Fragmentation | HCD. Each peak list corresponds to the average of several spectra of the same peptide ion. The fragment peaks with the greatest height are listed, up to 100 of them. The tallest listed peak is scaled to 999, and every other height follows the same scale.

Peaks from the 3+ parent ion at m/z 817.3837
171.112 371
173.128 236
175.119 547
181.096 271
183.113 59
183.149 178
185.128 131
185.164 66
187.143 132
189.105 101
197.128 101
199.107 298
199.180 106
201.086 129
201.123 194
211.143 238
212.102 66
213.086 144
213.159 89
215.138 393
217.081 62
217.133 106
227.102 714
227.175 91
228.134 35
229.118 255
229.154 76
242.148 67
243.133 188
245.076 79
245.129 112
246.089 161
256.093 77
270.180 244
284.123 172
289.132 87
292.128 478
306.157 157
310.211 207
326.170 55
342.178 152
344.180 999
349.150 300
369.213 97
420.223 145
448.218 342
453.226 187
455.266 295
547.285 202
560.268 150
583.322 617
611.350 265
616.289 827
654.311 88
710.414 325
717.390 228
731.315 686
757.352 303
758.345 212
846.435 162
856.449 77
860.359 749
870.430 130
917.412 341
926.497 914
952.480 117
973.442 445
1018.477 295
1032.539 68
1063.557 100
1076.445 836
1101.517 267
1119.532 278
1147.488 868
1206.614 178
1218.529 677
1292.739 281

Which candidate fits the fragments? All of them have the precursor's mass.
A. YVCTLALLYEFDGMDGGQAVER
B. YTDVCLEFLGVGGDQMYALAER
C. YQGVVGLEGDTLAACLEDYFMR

Answer: C

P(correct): 99%
Peak assignments: y1 +R 175.119; y2 +M 306.157; y3 +F 453.226; y4 +Y 616.289; y5 +D 731.315; y6 +E 860.359; y7 +L 973.442; y8 +C 1076.445; y9 +A 1147.488; y10 +A 1218.529; b2 +YQ 292.128; b3 +G 349.150; b4 +V 448.218; b5 +V 547.285; b7 +GL 717.390; b8 +E 846.435; b10 +GD 1018.477; b11 +T 1119.532; y2-NH3 289.132; b11-H2O 1101.517; a4 420.223; GL internal 171.112; LA internal 185.128; TL-CO internal 187.143; TL-H2O internal 197.128; TL internal 215.138; DT internal 217.081; LE internal 243.133; ED internal 245.076; AAC internal 246.089; VGL internal 270.180